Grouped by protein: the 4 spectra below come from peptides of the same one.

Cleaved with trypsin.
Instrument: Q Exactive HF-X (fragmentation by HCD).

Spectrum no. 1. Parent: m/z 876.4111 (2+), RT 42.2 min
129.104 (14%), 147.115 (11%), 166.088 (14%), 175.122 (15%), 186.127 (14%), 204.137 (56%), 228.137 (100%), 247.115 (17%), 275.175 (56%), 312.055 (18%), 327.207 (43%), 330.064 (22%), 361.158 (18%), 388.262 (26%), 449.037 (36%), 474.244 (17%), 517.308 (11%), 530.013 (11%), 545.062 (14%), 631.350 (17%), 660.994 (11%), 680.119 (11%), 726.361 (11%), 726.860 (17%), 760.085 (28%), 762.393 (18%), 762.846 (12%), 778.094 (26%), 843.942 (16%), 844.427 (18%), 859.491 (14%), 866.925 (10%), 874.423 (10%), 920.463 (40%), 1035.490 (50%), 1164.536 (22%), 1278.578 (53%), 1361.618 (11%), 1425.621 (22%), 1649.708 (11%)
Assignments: y1 +K 147.115, y2 +G 204.137, y3 +A 275.175, y4 +L 388.262, y5 +E 517.308, y6 +N 631.350, y7 +M 762.393, y9 +GT 920.463, y10 +D 1035.490, y11 +E 1164.536, y12 +N 1278.578, y13 +M(+15.99) 1425.621, y14++ +V 762.846, b2 +IN 228.137, b3 +V 327.207, b4 +M(+15.99) 474.244, y1-H2O 129.104, y2-H2O 186.127, y13-CH4SO 1361.618, internal VM(+15.99) 247.115, internal NVM(+15.99) 361.158
Top hit: INVM(+15.99)NEDGTMNELAGK (0.99)

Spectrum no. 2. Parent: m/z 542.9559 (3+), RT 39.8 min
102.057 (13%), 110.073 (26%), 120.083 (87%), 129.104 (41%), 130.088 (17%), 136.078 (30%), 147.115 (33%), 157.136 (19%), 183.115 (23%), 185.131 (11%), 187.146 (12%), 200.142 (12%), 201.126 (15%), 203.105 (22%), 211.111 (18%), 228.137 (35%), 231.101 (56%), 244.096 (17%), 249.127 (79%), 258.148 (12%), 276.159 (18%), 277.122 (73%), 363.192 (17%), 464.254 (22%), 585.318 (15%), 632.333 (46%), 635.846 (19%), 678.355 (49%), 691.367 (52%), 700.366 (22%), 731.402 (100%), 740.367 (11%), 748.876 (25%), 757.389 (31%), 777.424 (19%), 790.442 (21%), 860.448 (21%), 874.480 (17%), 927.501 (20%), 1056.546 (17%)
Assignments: y1 +K 147.115, y2 +E 276.159, y3 +S 363.192, y6 +TNL 691.367, y7 +V 790.442, y8 +H 927.501, y8++ 464.254, y9 +E 1056.546, y10++ +I 585.318, y11++ +T 635.846, y12++ +E 700.366, y13++ +N 757.389, b2 +LN 228.137, y1-H2O 129.104, y1-NH3 130.088, y2-H2O 258.148, y13-NH3++ 748.876, b2-NH3 211.111, a2 200.142, imm(E) 102.057, imm(H) 110.073
Top hit: LNETIEHVTNLSEK (0.99)

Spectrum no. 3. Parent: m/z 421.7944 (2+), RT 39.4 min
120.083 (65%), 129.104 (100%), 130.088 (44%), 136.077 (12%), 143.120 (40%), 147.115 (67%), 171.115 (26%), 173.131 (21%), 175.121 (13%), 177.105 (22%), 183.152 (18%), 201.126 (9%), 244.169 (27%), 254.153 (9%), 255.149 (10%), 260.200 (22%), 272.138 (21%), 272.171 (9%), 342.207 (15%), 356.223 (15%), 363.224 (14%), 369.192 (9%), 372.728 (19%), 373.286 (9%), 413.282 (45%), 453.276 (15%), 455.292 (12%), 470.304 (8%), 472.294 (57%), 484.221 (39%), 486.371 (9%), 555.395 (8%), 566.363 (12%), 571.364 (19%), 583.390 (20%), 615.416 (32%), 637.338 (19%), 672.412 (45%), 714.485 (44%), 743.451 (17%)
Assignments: y1 +K 147.115, y2 +I 260.200, y3 +L 373.286, y4 +L 486.371, y5 +E 615.416, y6 +V 714.485, b4 470.304, b5 +L 583.390, y1-H2O 129.104, y1-NH3 130.088, b4-NH3 453.276, b5-NH3 566.363, a5 555.395, prec-NH3++ 413.282, internal VEL 342.207, internal ELL 356.223, internal VELL 455.292
Top hit: KVELLIK (0.99)
Probably mixed in: VATVSLPR, 2+, precursor 421.76. Ions: b2 171.115, y1 175.121, y4 472.294, y5 571.364, y6 672.412, y7 743.451

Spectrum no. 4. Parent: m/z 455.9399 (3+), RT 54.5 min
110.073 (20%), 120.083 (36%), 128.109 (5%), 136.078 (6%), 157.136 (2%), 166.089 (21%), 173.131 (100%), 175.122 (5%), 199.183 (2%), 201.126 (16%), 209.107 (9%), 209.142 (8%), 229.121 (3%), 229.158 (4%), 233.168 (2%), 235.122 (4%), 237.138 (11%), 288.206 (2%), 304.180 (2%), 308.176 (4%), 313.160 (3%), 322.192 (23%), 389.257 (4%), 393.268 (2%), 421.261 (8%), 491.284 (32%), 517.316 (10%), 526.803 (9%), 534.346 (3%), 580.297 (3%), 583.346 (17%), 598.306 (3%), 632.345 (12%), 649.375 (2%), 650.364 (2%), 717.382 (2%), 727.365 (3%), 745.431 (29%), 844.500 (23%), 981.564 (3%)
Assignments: y1 +R 175.122, y2 +L 288.206, y3 +T 389.257, y4 +Q 517.316, y5 +D 632.345, y6 +L 745.431, y7 +V 844.500, y8 +H 981.564, y8++ 491.284, y9++ +A 526.803, y10++ +L 583.346, b2 +SI 201.126, a2 173.131, internal AH 209.107, internal HV-CO 209.142, internal LD 229.121, internal HV 237.138, internal AHV 308.176, internal LAH 322.192, internal LAHV 421.261, imm(H) 110.073
Top hit: SILAHVLDQTLR (0.99)

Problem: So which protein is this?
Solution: Valine--tRNA ligase (valS, A0AAW8RCY7, Carnobacterium divergens).

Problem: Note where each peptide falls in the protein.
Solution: INVMNEDGTMNELAGK (297-312), LNETIEHVTNLSEK (614-627), SILAHVLDQTLR (670-681), KVELLIK (750-756).

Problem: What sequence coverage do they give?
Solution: 49 of 881 residues (6%).